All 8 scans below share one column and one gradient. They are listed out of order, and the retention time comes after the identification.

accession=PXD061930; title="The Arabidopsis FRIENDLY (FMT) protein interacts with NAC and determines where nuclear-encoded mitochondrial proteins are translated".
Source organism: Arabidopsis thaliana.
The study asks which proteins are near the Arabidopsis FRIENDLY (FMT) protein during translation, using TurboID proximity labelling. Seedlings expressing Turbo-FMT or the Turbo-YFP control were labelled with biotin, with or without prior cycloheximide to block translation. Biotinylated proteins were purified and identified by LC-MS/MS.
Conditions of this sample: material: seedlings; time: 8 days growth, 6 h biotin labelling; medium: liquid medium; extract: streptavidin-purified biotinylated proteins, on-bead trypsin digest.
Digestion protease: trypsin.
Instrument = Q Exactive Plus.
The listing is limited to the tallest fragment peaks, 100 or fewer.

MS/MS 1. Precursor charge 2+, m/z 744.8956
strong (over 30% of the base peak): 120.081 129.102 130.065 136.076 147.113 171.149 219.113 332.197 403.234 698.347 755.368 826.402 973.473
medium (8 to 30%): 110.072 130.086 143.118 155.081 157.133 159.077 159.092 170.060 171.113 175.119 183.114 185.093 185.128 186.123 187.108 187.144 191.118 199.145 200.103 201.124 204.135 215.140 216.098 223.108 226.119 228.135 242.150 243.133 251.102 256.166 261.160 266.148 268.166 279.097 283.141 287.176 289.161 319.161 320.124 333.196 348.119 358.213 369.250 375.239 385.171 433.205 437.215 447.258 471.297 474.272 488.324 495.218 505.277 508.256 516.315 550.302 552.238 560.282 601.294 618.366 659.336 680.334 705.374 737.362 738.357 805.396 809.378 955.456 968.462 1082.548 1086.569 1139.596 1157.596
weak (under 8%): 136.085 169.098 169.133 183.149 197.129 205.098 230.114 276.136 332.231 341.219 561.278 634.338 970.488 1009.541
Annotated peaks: 120.08: immonium F; 129.10: y1-H2O+; 130.09: y1-NH3+; 147.11: y1+; 155.08: internal GP; 157.13: internal AL-CO; 169.10: internal PA; 185.13: internal AL; 186.12: y2-H2O+; 187.11: y2-NH3+; 191.12: a2+; 204.14: y2+; 219.11: b2+; 226.12: internal AGP; 256.17: internal ALA; 261.16: internal LF; 266.15: internal PPA; 276.14: internal FAG; 283.14: internal PAN; 319.16: y3+; 332.20: b3+; 369.25: internal ALAL; 375.24: a4+; 403.23: b4+; 433.21: y4+; 488.32: a5+; 495.22: internal PPANN[+0.9840]; 516.32: b5+; 552.24: internal PPANN[+0.9840]G; 601.29: y6+; 698.35: y7+; 755.37: y8+; 809.38: y9-NH3+; 826.40: y9+; 973.47: y10+; 1157.60: y12+
Ranked matches:
- FALALFAGPPANN[+0.9840]GK (confidence 99%)
tR = 129.0 min

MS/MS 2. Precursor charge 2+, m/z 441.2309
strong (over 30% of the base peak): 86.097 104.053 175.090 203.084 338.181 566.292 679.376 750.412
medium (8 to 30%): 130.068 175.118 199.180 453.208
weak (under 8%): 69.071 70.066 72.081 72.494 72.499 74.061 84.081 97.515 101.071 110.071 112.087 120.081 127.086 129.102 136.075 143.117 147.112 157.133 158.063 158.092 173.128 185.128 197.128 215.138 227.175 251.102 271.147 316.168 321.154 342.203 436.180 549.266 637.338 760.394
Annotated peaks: 86.10: immonium L/I; 104.05: immonium M; 112.09: immonium R-NH3; 136.08: immonium Y; 157.13: internal AI-CO; 158.09: y1-NH3+; 175.09: a2+; 175.12: y1+; 185.13: internal AI; 199.18: internal II-CO; 203.08: b2+; 227.18: internal II; 316.17: b3+; 321.15: y2-NH3+; 338.18: y2+; 342.20: internal IID; 436.18: y3-NH3+; 453.21: y3+; 549.27: y4-NH3+; 566.29: y4+; 679.38: y5+; 750.41: y6+
Ranked matches:
- MAIIDYR (confidence 99%)
tR = 78.6 min

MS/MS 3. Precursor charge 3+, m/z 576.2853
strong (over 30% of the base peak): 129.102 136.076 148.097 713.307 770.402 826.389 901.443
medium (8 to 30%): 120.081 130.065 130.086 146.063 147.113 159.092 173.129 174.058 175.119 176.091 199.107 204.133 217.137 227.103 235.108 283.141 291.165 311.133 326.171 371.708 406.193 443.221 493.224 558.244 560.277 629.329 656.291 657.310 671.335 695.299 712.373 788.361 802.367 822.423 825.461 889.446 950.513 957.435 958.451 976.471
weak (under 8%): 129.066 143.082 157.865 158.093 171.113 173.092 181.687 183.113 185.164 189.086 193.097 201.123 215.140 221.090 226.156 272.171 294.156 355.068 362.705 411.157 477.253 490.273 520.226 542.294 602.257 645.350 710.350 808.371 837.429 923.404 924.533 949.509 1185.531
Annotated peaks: 129.10: y1-H2O+; 130.09: y1-NH3+; 136.08: immonium Y; 147.11: y1+; 171.11: internal IG; 193.10: internal GY-CO; 199.11: b4-NH3++; 201.12: a2+; 204.13: y2+; 221.09: internal GY; 291.17: y3+; 406.19: y4+; 443.22: internal GKQE; 493.22: y5+; 542.29: b5+; 656.29: y6+; 657.31: y12++; 671.34: b6+; 695.30: y7-H2O+; 713.31: y7+; 770.40: b7+; 808.37: y8-H2O+; 826.39: y8+; 901.44: b8+; 957.44: y9+; 1185.53: y11+
Ranked matches:
- IN[+0.9840]GKQEVMIGYSDSGK (confidence 85%)
tR = 71.9 min

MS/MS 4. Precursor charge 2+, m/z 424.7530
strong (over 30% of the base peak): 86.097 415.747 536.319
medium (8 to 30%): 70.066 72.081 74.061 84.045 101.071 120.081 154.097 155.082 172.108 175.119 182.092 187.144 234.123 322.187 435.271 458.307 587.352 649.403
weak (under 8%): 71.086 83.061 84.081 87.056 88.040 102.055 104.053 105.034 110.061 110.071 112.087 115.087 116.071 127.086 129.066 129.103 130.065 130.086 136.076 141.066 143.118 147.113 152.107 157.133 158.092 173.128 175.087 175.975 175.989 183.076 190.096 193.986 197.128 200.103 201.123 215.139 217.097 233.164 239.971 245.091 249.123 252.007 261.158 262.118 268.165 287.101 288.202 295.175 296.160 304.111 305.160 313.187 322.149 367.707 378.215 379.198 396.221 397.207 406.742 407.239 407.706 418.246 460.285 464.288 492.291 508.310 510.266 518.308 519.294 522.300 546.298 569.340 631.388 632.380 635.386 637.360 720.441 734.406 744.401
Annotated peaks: 74.06: immonium T; 84.05: immonium Q-NH3; 86.10: immonium L/I; 101.07: a1+; 112.09: immonium R-NH3; 120.08: immonium F; 158.09: y1-NH3+; 172.11: a2+; 175.12: y1+; 182.09: b2-H2O+; 183.08: b2-NH3+; 187.14: internal LT-CO; 197.13: internal LT-H2O; 200.10: b2+; 215.14: internal LT; 233.16: internal IF-CO; 261.16: internal IF; 295.18: b3-H2O+; 296.16: b3-NH3+; 305.16: y2-NH3+; 313.19: b3+; 322.19: y2+; 396.22: b4-H2O+; 397.21: b4-NH3+; 415.75: parent-H2O++; 418.25: y3-NH3+; 435.27: y3+; 518.31: y4-H2O+; 519.29: y4-NH3+; 536.32: y4+; 631.39: y5-H2O+; 632.38: y5-NH3+; 649.40: y5+; 720.44: y6+
Ranked matches:
- QALTIFR (confidence 99%)
tR = 80.9 min

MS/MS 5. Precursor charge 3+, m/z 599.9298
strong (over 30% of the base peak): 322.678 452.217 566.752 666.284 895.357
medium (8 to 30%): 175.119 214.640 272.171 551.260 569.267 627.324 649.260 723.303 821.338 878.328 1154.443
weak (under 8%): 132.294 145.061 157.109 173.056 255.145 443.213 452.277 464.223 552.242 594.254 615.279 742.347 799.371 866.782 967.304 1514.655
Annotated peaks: 145.06: internal GS; 157.11: y1-H2O+; 173.06: internal N[+0.9840]G; 175.12: y1+; 214.64: y3++; 255.15: y2-NH3+; 272.17: y2+; 322.68: y5++; 443.21: y8-H2O++; 452.22: y8++; 464.22: b4+; 551.26: b5+; 566.75: y11++; 594.25: parent-NH3+++; 627.32: y5-NH3+; 649.26: b6-NH3+; 666.28: b6+; 723.30: b7+; 742.35: y6-NH3+; 799.37: y7-NH3+; 821.34: y16++; 878.33: b9-NH3+; 895.36: b9+; 1154.44: b12+
Ranked matches:
- RGSYSN[+0.9840]GGDSGDSERPR (confidence 99%)
tR = 29.5 min

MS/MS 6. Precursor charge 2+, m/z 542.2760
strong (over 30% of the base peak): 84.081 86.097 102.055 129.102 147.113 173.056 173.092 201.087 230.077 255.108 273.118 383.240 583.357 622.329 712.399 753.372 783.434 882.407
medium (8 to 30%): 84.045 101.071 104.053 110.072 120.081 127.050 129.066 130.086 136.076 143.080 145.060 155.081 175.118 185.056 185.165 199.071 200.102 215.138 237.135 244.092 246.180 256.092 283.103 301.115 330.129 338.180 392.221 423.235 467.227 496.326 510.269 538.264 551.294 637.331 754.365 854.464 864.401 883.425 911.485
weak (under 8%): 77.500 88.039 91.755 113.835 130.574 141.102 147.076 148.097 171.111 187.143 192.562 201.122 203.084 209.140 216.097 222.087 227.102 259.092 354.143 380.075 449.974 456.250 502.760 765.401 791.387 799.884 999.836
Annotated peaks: 84.05: immonium E-H2O; 84.08: immonium K-NH3; 86.10: immonium L/I; 88.04: immonium D; 102.06: immonium E; 110.07: immonium H; 129.10: y1-H2O+; 130.09: y1-NH3+; 145.06: a2+; 147.11: y1+; 173.06: b2+; 200.10: internal GAA; 230.08: b3+; 244.09: internal DGA; 246.18: y2+; 273.12: a4+; 283.10: b4-H2O+; 301.12: b4+; 338.18: internal SLH; 354.14: b5-H2O+; 383.24: y3+; 392.22: y7++; 456.25: y9++; 467.23: internal ESLH; 496.33: y4+; 583.36: y5+; 712.40: y6+; 783.43: y7+; 854.46: y8+; 911.49: y9+
Ranked matches:
- GDGAAESLHVK (confidence 99%)
tR = 55.5 min

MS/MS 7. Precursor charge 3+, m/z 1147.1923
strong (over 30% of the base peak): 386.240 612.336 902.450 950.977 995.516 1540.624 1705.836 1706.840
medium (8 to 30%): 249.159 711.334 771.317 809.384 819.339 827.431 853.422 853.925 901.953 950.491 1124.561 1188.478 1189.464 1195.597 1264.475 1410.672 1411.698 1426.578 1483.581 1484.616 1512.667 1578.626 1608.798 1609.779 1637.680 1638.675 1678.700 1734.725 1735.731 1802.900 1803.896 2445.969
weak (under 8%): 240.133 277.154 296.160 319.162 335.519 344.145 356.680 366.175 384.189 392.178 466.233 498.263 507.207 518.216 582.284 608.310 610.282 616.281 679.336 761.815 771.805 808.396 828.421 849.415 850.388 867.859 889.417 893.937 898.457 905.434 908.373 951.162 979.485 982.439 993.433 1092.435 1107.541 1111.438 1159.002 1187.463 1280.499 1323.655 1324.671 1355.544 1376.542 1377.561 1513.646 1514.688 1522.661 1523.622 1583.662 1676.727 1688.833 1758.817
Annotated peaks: 240.13: internal PAA; 249.16: a2+; 277.15: b2+; 296.16: internal PPT; 344.15: internal LN[+0.9840]D; 384.19: internal PASQ; 386.24: y4+; 392.18: b3+; 466.23: internal PEPAA; 498.26: y10++; 507.21: b4+; 582.28: internal PPTSQA; 610.28: internal PASQPE; 612.34: y6+; 761.82: b15-H2O++; 819.34: b16++; 827.43: y8+; 853.42: y17++; 853.93: y17++ 13C; 867.86: b17++; 898.46: y9+; 901.95: y18++; 902.45: y18++ 13C; 950.49: y19++; 995.52: y10+; 1092.44: b9-H2O+; 1107.54: y11-NH3+; 1124.56: y11+; 1195.60: y12+; 1280.50: b11-H2O+; 1323.66: y13+; 1355.54: b12+; 1410.67: y14+; 1426.58: b13+; 1483.58: b14+; 1523.62: b15-NH3+; 1540.62: b15+; 1608.80: y16+; 1637.68: b16+; 1638.68: b16+ 13C; 1688.83: y17-NH3+; 1705.84: y17+; 1706.84: y17+ 13C; 1734.73: b17+; 1735.73: b17+ 13C; 1802.90: y18+; 1803.90: y18+ 13C
Ranked matches:
- YLN[+0.9840]DYESSHSTGAGGPPPPTSQAEPASQPEPAAK (confidence 98%)
tR = 77.0 min

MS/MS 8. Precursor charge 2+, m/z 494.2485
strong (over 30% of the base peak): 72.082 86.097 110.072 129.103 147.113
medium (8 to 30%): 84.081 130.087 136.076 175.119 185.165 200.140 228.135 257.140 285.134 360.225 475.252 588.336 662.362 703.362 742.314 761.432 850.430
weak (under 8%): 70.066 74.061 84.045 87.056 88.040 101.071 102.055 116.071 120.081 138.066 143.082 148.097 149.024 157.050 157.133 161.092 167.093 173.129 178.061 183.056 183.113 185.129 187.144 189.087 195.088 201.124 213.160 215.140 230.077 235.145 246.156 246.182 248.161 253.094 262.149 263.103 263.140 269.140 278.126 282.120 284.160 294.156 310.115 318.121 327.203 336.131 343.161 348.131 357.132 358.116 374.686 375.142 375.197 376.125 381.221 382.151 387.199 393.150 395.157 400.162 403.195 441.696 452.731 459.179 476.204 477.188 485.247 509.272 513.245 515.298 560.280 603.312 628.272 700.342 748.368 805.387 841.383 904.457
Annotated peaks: 72.08: immonium V; 84.08: immonium K-NH3; 86.10: immonium L/I; 87.06: immonium N; 88.04: immonium D; 110.07: immonium H; 120.08: immonium F; 129.10: y1-H2O+; 130.09: y1-NH3+; 147.11: y1+; 230.08: internal N[+0.9840]N; 246.18: y2+; 257.14: a2+; 263.10: internal FD; 285.13: b2+; 343.16: internal LN[+0.9840]N; 360.23: y3+; 382.15: b3-H2O+; 400.16: b3+; 475.25: y4+; 485.25: parent-H2O++; 513.25: b4+; 588.34: y5+; 628.27: b5+; 703.36: y6+; 742.31: b6+; 841.38: b7+; 850.43: y7+
Ranked matches:
- HFDLN[+0.9840]NVK (confidence 99%)
tR = 50.7 min